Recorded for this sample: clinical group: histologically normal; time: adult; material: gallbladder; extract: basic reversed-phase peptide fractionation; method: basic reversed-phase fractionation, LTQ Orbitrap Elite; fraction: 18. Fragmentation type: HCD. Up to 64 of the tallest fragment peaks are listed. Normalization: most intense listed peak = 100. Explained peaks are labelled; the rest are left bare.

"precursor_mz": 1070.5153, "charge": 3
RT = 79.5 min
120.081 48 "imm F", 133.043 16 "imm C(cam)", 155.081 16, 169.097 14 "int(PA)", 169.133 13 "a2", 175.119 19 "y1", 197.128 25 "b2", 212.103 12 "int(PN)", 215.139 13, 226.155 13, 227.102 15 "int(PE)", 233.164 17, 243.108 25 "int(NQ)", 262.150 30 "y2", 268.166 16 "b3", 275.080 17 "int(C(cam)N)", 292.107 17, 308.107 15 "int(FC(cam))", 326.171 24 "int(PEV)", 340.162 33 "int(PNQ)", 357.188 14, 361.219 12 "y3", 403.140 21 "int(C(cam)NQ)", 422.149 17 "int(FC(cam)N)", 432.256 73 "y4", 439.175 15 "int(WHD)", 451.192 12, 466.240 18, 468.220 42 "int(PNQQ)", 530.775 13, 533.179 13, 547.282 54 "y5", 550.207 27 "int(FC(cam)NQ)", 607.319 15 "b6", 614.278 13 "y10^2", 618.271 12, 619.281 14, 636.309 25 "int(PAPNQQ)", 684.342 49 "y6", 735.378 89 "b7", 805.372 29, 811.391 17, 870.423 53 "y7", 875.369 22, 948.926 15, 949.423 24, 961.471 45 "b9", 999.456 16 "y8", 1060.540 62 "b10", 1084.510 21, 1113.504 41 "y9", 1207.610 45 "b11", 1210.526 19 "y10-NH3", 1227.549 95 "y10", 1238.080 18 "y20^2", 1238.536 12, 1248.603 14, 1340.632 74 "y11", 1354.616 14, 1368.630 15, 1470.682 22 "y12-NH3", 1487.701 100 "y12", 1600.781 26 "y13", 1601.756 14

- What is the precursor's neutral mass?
  Evaluating 3 × (m/z − 1.00728) gives 3208.524 Da.

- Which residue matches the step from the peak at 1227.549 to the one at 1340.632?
  The difference is 113.083, which corresponds to leucine or isoleucine (L/I), residue mass 113.084.

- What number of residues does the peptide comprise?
  27 residues in total.

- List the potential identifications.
  VPAPNQQPEVFC(cam)NQIFINNEWHDAVSR
How sure: probable, 95%
Alternative assignments: PVAPNQQPEVFC(cam)NQIFINNEWHDAVSR, outside chance, 5%

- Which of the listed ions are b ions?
  b2, b3, b6, b7, b9, b10 and b11.

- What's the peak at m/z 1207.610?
  For m/z 1207.610, the assignment is b11: the first 11 residues (VPAPNQQPEVF), charge 1+.

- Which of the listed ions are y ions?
  y1, y2, y3, y4, y5, y6, y7, y8, y9, y10, y11, y12, y13 and y20.

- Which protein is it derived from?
  Aldehyde dehydrogenase, mitochondrial (ALDH2, P05091), residues 25 to 51.